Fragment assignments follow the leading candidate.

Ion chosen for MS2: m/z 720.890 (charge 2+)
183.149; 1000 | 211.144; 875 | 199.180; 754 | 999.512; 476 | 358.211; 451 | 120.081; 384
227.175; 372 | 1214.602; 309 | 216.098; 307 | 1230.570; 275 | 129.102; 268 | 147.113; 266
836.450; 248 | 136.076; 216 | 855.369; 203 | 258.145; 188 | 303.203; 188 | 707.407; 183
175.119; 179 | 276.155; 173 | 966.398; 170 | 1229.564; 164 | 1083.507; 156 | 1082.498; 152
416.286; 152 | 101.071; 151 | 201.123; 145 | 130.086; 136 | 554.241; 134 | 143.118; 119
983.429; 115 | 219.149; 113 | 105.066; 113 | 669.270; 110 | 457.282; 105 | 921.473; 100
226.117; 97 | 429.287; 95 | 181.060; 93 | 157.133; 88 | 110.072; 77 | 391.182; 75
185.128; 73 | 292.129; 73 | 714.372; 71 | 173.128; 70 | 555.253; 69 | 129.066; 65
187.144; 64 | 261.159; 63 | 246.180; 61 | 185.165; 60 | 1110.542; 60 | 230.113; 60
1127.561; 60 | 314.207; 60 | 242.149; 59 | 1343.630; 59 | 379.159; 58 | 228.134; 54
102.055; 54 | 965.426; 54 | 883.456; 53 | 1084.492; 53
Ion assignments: a2 = 199.180, y8 = 999.512, b2 = 227.175, y10 = 1214.602, y1-H2O = 129.102, y1 = 147.113, y7 = 836.450, imm(Y) = 136.076, y3 = 303.203, y6 = 707.407, y4 = 416.286, imm(Q) = 101.071, y1-NH3 = 130.086, y2 = 246.180, y9-NH3 = 1110.542, y9 = 1127.561, b3 = 314.207, SQY internal = 379.159, imm(E) = 102.055
Proposed sequence: LLSQYEYQIGVK
Match confidence: 99%
Elemental formula: C67H105N15O20
Calculated monoisotopic mass: 1439.7660 Da
Backbone bonds with an ion: 9 of 11
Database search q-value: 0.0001
Observed mass: 1439.765 Da

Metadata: Proteolytic enzyme: trypsin. Spectra were acquired by HCD fragmentation; the instrument was Q Exactive.